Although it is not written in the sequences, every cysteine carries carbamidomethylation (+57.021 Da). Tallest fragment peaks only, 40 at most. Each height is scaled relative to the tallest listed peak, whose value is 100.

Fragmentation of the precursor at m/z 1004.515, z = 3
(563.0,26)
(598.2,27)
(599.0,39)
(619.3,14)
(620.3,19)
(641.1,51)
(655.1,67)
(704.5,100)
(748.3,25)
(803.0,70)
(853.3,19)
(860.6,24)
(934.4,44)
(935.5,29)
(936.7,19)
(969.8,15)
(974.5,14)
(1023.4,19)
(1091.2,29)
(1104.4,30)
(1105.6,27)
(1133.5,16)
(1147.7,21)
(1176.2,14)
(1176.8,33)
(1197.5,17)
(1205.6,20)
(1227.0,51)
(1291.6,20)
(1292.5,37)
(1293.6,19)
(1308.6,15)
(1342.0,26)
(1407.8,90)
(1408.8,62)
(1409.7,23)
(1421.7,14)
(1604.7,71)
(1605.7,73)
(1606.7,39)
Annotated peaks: 619.3 is y5, 748.3 is y6 +E, 934.4 is y7 +W, 1104.4 is y9 +GI, 1205.6 is y10 +T, 1292.5 is y11 +S, 1604.7 is y15, 803.0 is y15^2+, 1091.2 is y20^2+, 1147.7 is y21^2+ +I, 1176.2 is y22^2+ +G, 1227.0 is y23^2+ +T, 1342.0 is y25^2+ +TE, 563.0 is b10^2+, 598.2 is b11^2+ +A, 1308.6 is b12 +I, 655.1 is b12^2+, 1407.8 is b13 +V, 704.5 is b13^2+, 860.6 is b17^2+, 1197.5 is b23^2+, 974.5 is b20-NH3^2+ or b20-H2O^2+, 1291.6 is b12-NH3 or y24^2+, 935.5 is y7 isotope, 1105.6 is y9 isotope, 1293.6 is y11 isotope, 1408.8 is b13 isotope, 1605.7 is y15 isotope
Interpretation: DLTTETGIHRAIVPSGASTGIWEALEMR, probability 99%
PTMs: none
Chemical formula: C130H211N37O43S
Share of listed intensity explained: 78%
Taxon: Schizosaccharomyces pombe
Precursor neutral mass: 3010.523 Da

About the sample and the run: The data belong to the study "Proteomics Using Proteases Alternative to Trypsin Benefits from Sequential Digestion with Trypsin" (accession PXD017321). The biological material was derived from Schizosaccharomyces pombe OY26. Sample conditions: strain: oy26; material: whole cell lysate; extract: in-gel digest with AspN. Protease used: Asp-N. The mass spectrometer used was LTQ Orbitrap Elite, with CID as the fragmentation method. Fragment masses are of low resolution, good to about 0.5 m/z.